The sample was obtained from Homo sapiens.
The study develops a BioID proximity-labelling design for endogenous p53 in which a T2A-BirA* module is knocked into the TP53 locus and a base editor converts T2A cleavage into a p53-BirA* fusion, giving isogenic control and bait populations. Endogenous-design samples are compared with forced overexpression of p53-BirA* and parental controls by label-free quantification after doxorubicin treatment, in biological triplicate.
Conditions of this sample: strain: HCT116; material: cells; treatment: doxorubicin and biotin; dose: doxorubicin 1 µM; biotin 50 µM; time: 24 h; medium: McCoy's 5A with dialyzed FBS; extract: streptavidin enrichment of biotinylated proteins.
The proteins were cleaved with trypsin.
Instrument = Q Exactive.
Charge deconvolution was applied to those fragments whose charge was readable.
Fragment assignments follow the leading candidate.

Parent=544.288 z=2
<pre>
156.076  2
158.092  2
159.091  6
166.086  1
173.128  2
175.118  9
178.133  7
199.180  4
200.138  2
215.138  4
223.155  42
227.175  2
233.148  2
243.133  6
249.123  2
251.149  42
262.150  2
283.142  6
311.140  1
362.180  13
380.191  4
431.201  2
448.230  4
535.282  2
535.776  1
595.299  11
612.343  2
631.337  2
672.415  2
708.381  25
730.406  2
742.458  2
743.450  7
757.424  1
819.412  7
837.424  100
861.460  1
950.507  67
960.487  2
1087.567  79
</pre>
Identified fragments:
* 175.118 = y1
* 262.150 = y2
* 448.230 = y3
* 595.299 = y4
* 708.381 = y5
* 837.424 = y6
* 950.507 = y7
* 251.149 = b2
* 380.191 = b3
* 158.092 = y1-17
* 431.201 = y3-17
* 819.412 = y6-18
* 362.180 = b3-18
* 223.155 = a2
* 535.282 = prec-18^2
* 535.776 = prec-17^2
* 1087.567 = prec
* 215.138 = LE-28 internal
* 243.133 = LE internal
* 159.091 = imm. W
Peptide: HLELFWSR
Estimated confidence: secure
Lower-ranked matches: n/a
Chemical formula: C52H74N14O12
Matched intensity: 89%
Bonds covered: 7 of 7
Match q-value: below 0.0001
Specificity: one end was not made by the enzyme